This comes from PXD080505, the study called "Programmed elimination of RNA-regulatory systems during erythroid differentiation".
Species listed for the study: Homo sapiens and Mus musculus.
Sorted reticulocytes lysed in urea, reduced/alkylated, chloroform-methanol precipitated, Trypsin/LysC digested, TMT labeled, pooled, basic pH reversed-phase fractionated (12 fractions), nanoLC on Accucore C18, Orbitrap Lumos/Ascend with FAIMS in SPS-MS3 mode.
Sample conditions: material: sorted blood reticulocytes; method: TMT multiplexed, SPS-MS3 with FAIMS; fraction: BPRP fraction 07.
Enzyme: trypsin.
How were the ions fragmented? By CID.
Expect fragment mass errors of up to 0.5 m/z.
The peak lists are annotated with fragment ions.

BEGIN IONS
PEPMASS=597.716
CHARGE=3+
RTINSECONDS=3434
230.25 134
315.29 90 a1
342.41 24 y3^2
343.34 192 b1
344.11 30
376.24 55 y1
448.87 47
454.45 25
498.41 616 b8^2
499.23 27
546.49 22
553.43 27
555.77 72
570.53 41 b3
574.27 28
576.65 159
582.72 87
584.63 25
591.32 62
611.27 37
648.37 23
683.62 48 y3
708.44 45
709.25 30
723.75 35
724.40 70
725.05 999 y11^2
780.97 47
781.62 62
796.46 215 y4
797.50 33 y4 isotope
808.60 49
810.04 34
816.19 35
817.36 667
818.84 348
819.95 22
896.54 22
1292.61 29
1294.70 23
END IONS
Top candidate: [TMT6plex]-IRAVGIVGIERK[TMT6plex], carrying a sodium ion in place of a proton (+21.982 Da) at an undetermined site, 0.85; or [TMT6plex]-IRAVGIGVIERK[TMT6plex] and a sodium ion in place of a proton (+21.982 Da), position not fixed by the fragments, 0.05
The peaks leave doubt about the order of one residue pair.
Protein match: Vacuolar protein-sorting-associated protein 36 (VPS36, Q86VN1)
Species: Homo sapiens
Measured neutral mass: 1790.126 Da